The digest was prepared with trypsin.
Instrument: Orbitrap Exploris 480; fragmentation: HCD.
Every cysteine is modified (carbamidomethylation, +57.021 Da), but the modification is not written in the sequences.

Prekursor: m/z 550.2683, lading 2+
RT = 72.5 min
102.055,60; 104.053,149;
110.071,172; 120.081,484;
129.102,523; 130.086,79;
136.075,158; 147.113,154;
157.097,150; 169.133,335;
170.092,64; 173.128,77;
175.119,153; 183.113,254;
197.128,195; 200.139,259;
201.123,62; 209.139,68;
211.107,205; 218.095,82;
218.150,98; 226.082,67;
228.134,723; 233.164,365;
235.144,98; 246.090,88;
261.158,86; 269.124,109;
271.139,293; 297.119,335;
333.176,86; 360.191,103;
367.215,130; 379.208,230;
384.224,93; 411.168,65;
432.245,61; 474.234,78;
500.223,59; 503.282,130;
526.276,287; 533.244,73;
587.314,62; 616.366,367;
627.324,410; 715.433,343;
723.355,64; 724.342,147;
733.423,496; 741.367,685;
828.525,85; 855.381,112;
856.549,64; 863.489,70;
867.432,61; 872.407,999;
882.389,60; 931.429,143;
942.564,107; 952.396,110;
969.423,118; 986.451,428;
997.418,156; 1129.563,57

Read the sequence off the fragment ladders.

Precursor (2+) at m/z 550.2683: neutral mass 1098.522 Da.

y-ion series, C-terminus onward, starting at 19.018 (water plus a proton):
y1 175.119: +156.101 = R
y3 379.208: +204.089 = a gap consistent with F + G
y4 526.276: +147.068 = F
y5 627.324: +101.048 = T
y6 741.367: +114.043 = N
y7 872.407: +131.040 = M
y8 986.451: +114.044 = N
Taking the last y ion from MH+ leaves 113.08 = L/I

Putting the steps together: LNMNTF(204.089 Da)R. This is not a full sequence. I and L are not distinguished.

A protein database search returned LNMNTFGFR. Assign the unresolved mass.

Gap 204.089 -> GF (204.090)
Its calculated mass is 1098.528 Da, and the precursor gives 1098.522.

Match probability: 99%
Fragment ions: {"y1": 175.119, "y3": 379.208, "y4": 526.276, "y5": 627.324, "y6": 741.367, "y7": 872.407, "y8": 986.451, "b2": 228.134, "y6-H2O": 723.355, "y6-NH3": 724.342, "y7-NH3": 855.381, "y8-NH3": 969.423, "b2-NH3": 211.107, "a2": 200.139, "int(NM-CO)": 218.095, "int(NM)": 246.090, "M immonium": 104.053, "F immonium": 120.081}
Likely interfering peptide: GVNLVLAVDAK (2+, m/z 549.83): y1 147.113, b2 157.097, y2 218.150, b3 271.139, y3 333.176, b4 384.224, y4 432.245, y5 503.282, y6 616.366, y7 715.433, y9 942.564